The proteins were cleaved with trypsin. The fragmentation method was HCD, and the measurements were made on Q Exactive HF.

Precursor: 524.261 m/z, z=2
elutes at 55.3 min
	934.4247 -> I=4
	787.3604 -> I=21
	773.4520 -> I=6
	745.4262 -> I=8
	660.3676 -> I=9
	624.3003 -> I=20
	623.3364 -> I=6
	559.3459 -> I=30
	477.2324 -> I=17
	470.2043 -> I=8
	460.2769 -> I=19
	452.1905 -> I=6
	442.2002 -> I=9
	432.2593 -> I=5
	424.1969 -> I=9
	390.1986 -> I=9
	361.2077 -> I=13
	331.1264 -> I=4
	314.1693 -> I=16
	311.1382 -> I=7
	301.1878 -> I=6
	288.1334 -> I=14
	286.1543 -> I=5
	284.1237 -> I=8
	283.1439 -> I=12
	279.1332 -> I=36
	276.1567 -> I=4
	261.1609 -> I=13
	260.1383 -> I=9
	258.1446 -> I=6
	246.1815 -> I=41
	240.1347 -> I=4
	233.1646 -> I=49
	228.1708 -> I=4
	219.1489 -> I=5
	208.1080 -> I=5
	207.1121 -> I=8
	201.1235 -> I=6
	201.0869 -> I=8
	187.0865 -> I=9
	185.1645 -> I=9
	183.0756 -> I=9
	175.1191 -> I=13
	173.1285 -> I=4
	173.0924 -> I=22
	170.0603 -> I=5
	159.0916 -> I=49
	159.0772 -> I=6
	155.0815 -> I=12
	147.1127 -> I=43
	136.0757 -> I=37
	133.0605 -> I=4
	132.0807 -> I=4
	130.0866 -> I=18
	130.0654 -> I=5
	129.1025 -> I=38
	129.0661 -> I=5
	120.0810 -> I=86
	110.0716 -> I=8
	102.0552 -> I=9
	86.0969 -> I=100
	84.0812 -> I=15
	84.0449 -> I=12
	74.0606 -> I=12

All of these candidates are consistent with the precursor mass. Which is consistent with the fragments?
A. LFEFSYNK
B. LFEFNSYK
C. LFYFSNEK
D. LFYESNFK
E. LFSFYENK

Choice C, LFYFSNEK. The b and y ions that match come to 6 for A, 5 for B, 8 for C, 5 for D and 5 for E.

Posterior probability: 99%
Fragment assignments: 147.11: y1 | 276.16: y2 | 390.20: y3 | 477.23: y4 | 624.30: y5 | 787.36: y6 | 934.42: y7 | 261.16: b2 | 129.10: y1-H2O | 130.09: y1-NH3 | 258.14: y2-H2O | 233.16: a2 | 283.14: internal FY-CO | 311.14: internal FY | 331.13: internal SNE | 84.04: imm. E-H2O | 84.08: imm. K-NH3 | 86.10: imm. L/I | 102.06: imm. E | 120.08: imm. F | 136.08: imm. Y
Likely co-fragmented peptide: EATWVVDVK, 2+, precursor 523.78. Ions: 201.09: b2 | 246.18: y2 | 361.21: y3 | 460.28: y4 | 559.35: y5 | 745.43: y6